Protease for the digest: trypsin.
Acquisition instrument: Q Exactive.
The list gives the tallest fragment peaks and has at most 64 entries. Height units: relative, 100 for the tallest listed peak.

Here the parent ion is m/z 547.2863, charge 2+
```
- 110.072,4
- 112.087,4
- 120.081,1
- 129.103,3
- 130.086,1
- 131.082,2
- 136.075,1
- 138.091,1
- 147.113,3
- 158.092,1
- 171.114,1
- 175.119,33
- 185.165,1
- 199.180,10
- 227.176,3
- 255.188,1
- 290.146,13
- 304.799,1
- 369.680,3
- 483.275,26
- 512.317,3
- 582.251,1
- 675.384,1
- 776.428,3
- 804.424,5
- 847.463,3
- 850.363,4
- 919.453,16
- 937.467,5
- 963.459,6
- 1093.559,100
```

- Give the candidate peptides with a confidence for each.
  1. ILERYEDR (prob. 0.99)

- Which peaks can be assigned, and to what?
  Imm-R-NH3 112.087 | Imm-Y 136.075 | y1-NH3 158.092 | y1 175.119 | a2 199.180 | b2 227.176 | y2 290.146 | y5^2 369.680 | b4 512.317 | y4 582.251 | b5 675.384 | a6 776.428 | b6 804.424 | y6-NH3 850.363 | b7 919.453 | y7-NH3 963.459 | p 1093.559

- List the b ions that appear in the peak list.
  b2, b4, b5, b6 and b7.

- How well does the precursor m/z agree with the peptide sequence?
  The calculated m/z equals 547.2855; accordingly, the error equals +1.5 ppm.

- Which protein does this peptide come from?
  Ribonucleoside-diphosphate reductase NrdEB subunit alpha (nrdEB, O31875), residues 113 to 120 (not unique: other genes encoding it, 3).

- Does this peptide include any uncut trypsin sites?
  Cleavage did not occur after R4; the total is 1.